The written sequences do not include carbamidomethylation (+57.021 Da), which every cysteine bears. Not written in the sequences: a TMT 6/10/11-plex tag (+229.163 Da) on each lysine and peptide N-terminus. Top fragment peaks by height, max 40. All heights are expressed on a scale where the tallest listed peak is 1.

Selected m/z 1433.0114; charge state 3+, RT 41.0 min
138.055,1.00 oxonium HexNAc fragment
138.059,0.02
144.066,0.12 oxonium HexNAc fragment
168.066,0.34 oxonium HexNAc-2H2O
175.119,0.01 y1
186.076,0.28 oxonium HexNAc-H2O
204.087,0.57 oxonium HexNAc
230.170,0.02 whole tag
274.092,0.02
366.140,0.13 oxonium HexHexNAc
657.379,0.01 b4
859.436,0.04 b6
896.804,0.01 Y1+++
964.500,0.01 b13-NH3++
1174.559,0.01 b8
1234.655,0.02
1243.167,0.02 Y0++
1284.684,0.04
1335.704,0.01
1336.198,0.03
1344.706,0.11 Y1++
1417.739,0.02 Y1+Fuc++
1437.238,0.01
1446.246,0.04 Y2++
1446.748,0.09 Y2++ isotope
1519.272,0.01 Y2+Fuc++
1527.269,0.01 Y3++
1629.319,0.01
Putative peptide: EGLQSDWEVSKIN(HexNAc5Hex4Fuc1)GTHAR as its M+2 isotope - 0.90
Mods: an N-glycan of composition HexNAc5Hex4Fuc1 on N13
Chemical formula: C172[13C]8H290N34[15N]2O83
Monoisotopic mass: 4293.9788 Da
Explained intensity: 95%
Bond coverage: 4 of 17
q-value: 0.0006
From protein: Cadherin-17 (Cdh17, Q9R100)
Organism: Mus musculus
Neutral mass: 4296.012 Da (M+2 peak)

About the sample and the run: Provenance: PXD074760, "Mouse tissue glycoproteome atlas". The biological source of the sample is Mus musculus. The sample: strain: C57BL/6N; material: small intestine; extract: glycopeptide enriched (ZIC-HILIC); sex: 5 male and 5 female mice plus pooled reference in one TMT set. Digestion was done with trypsin. Mass spectrometer Orbitrap Exploris 240, fragmentation HCD.